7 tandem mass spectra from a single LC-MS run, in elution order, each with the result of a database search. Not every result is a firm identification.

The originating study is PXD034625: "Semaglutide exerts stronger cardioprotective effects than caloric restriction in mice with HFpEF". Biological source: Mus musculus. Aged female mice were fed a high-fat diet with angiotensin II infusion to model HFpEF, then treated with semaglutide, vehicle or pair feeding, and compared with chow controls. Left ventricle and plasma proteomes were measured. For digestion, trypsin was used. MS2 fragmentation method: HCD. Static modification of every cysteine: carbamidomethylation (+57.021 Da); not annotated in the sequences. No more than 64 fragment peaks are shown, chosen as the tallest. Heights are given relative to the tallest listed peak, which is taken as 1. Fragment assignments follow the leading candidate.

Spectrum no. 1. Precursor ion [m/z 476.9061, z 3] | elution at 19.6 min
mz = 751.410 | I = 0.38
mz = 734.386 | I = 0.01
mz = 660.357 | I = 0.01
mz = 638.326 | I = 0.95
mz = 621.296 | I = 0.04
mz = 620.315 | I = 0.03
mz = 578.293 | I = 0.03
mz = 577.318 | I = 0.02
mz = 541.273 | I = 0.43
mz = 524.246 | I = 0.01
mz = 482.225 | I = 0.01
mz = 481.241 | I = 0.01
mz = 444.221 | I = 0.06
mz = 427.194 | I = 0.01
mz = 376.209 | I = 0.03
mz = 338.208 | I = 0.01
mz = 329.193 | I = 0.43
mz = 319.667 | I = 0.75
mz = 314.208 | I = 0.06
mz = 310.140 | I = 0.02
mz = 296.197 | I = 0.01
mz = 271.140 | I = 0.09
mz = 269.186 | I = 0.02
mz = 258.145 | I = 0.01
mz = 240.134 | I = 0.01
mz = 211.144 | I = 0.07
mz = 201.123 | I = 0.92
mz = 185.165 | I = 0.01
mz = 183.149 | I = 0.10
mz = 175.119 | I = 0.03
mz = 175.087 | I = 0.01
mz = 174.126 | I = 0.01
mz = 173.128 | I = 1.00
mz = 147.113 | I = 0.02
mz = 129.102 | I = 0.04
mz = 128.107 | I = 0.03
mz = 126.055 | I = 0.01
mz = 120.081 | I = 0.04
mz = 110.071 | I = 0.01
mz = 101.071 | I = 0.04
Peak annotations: no ion series assigned
Top candidate: unknown
Several fragments fit a peptide of similar m/z: TVLPPDGPR (2+, m/z 476.27): y1 175.12, b2 201.12, b3 314.21, y3 329.19, y4 444.22, y5 541.27, y6 638.33, y7 751.41

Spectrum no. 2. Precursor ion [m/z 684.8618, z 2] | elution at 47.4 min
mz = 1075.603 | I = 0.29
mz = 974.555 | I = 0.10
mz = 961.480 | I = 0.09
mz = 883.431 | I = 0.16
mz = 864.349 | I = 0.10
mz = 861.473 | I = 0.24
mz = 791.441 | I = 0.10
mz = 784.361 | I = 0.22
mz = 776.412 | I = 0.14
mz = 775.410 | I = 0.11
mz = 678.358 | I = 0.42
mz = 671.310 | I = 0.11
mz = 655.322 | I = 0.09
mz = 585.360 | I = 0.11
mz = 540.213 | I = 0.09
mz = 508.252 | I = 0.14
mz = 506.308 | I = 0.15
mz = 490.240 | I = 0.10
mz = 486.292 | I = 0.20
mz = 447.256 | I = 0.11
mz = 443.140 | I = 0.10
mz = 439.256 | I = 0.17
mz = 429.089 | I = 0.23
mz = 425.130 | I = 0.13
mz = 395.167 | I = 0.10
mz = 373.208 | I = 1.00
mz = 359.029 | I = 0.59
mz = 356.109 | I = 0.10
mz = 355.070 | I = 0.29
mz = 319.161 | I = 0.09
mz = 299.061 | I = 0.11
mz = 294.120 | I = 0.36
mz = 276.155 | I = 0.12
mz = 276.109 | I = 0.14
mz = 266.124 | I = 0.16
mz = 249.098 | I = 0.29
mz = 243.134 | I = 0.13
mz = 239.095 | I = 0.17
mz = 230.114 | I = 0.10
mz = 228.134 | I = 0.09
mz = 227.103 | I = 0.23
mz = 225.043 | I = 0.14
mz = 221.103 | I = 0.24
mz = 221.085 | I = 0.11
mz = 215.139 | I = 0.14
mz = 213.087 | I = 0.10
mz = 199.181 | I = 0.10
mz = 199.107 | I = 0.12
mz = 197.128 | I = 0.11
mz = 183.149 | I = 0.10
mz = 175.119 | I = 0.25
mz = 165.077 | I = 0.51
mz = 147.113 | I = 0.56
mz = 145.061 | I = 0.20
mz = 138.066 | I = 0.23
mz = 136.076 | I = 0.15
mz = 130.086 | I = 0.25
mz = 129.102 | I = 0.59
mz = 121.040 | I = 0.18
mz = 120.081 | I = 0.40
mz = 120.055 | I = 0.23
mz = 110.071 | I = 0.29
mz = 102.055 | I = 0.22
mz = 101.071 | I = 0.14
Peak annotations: no ion series assigned
Top candidate: no peptide assigned

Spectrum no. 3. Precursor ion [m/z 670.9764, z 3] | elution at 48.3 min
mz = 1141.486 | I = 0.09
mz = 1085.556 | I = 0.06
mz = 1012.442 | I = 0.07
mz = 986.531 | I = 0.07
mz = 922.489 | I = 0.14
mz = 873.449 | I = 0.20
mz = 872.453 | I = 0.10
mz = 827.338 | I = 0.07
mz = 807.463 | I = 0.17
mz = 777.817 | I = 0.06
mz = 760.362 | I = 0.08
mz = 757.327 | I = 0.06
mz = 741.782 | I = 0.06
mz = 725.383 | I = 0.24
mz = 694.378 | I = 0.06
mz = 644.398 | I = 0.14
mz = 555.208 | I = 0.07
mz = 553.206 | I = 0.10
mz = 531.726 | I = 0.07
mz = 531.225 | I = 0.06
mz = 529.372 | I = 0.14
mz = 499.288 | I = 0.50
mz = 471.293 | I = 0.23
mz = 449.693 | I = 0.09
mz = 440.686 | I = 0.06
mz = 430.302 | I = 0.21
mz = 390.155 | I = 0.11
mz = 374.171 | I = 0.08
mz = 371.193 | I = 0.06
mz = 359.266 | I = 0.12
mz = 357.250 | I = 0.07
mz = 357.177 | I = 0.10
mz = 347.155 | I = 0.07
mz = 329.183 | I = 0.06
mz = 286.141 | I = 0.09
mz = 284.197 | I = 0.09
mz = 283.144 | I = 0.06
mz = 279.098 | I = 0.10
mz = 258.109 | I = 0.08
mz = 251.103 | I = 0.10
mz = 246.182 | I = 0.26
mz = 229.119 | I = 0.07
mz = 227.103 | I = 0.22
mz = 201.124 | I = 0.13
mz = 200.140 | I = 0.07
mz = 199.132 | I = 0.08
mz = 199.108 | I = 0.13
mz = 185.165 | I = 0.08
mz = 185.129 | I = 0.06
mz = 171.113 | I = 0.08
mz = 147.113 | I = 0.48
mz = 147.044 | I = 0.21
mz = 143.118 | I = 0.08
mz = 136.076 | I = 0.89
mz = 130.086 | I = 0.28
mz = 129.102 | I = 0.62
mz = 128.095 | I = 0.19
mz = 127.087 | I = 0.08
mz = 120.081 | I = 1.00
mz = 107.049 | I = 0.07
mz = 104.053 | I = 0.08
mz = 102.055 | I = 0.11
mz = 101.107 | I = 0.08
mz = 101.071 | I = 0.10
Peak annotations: no ion series assigned
Top candidate: unassigned

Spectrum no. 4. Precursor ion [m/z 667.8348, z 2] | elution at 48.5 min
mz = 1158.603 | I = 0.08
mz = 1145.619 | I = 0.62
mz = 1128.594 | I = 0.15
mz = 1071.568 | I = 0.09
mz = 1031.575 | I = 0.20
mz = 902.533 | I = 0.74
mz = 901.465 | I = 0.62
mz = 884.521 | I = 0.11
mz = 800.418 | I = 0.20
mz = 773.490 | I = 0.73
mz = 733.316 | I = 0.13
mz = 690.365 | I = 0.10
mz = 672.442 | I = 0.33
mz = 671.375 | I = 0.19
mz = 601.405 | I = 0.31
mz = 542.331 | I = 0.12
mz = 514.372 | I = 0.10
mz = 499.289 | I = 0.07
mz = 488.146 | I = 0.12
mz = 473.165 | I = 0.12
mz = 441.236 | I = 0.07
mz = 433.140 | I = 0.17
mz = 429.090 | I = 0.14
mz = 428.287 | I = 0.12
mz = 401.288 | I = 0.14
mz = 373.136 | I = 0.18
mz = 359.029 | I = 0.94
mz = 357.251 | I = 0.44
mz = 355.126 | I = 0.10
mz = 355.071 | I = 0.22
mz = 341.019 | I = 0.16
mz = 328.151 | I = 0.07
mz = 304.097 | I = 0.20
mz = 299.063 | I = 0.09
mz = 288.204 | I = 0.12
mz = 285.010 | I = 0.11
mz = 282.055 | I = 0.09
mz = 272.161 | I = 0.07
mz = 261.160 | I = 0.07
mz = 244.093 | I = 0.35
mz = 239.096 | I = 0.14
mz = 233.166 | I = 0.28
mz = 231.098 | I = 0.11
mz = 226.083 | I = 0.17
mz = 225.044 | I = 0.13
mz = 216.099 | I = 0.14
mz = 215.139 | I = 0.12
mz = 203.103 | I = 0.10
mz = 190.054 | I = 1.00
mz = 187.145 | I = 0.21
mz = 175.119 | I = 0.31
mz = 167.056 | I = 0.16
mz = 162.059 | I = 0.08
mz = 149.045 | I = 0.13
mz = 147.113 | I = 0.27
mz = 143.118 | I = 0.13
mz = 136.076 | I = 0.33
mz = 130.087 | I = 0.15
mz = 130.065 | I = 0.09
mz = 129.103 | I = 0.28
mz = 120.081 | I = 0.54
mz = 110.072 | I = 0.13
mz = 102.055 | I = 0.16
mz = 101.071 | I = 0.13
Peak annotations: no ion series assigned
Top candidate: no confident match

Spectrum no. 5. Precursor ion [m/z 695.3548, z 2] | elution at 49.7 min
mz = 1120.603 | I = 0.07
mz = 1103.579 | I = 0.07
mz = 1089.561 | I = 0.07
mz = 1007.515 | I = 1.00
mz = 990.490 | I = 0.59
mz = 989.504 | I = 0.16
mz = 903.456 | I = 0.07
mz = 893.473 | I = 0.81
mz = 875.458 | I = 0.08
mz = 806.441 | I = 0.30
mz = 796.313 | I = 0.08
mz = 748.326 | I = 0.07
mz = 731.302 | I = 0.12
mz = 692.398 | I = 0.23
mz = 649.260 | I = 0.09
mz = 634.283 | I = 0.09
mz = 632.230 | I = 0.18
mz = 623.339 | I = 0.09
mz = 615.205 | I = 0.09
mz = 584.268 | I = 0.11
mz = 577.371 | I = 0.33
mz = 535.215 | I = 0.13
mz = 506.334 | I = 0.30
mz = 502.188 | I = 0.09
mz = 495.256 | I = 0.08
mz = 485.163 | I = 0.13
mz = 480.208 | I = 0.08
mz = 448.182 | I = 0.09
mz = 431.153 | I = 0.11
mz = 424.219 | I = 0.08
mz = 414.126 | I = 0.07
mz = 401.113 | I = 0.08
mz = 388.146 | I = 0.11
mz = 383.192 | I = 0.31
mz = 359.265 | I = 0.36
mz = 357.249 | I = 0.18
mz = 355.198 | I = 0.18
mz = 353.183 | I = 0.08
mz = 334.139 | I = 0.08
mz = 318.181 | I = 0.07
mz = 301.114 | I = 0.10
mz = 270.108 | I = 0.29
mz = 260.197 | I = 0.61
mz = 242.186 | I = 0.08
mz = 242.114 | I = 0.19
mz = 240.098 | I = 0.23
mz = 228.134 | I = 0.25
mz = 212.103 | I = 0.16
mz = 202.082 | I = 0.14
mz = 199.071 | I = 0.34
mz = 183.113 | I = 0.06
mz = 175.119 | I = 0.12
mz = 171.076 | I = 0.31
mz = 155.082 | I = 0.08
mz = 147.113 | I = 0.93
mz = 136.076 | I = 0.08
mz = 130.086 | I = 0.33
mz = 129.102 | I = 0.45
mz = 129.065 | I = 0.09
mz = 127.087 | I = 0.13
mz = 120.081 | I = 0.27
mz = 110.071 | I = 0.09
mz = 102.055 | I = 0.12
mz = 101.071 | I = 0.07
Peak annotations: no ion series assigned
Top candidate: no reliable match

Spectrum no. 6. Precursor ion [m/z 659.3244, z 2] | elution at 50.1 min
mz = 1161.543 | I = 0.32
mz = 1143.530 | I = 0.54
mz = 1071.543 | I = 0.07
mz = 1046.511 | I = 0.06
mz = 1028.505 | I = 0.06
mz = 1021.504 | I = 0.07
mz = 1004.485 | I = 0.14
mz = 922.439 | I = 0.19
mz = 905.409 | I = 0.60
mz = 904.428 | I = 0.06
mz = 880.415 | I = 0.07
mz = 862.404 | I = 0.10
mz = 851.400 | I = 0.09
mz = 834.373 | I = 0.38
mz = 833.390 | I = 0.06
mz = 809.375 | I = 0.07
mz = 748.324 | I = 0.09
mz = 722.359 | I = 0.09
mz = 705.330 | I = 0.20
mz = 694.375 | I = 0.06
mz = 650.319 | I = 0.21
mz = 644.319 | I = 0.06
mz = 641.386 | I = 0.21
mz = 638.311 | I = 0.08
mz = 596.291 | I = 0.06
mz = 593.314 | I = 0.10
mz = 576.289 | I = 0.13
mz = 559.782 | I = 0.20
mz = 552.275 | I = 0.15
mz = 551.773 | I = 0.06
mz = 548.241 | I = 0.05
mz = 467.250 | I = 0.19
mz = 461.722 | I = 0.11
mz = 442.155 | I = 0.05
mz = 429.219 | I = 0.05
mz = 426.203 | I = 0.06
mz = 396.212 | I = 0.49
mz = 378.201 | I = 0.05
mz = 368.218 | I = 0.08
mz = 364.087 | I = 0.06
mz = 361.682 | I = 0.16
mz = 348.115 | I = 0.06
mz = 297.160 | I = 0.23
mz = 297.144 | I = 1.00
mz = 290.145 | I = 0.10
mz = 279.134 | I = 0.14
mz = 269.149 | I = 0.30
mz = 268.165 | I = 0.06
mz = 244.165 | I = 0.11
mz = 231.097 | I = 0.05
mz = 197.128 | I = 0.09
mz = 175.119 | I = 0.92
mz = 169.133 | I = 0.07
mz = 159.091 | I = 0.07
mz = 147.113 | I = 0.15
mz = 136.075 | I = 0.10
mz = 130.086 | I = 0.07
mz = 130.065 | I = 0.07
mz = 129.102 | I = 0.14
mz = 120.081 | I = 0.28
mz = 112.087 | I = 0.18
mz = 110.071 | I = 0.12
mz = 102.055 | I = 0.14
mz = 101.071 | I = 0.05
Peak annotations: no ion series assigned
Top candidate: no confident match

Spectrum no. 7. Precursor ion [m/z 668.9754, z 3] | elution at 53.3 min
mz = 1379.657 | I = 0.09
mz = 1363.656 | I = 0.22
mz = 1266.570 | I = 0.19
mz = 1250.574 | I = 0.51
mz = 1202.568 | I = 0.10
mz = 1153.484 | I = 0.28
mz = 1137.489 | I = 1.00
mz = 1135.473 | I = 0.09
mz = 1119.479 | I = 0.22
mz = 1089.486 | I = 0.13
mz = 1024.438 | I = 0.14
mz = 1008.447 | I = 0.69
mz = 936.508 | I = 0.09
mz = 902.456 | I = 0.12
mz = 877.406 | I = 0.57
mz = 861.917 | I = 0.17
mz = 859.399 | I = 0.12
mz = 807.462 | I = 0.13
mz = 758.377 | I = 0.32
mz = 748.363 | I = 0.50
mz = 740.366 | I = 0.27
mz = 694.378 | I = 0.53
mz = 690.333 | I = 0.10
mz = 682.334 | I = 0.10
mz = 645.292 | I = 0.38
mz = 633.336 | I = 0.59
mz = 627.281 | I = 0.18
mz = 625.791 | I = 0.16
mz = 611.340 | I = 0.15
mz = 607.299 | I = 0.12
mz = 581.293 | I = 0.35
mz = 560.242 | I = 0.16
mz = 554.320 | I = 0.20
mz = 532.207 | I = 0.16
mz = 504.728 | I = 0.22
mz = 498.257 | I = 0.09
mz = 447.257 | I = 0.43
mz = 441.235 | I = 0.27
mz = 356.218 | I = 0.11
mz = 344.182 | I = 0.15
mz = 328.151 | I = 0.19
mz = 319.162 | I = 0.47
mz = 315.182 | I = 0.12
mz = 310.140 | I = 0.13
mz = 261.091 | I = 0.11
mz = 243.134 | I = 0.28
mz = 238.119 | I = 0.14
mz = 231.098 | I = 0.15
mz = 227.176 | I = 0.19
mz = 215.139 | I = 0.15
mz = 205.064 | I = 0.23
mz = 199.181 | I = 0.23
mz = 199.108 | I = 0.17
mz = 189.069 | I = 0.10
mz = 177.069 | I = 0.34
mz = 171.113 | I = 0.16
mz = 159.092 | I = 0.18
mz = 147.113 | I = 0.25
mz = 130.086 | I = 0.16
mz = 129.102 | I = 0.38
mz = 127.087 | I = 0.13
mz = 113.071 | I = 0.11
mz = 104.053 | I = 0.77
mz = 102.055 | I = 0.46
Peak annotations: no ion series assigned
Top candidate: none found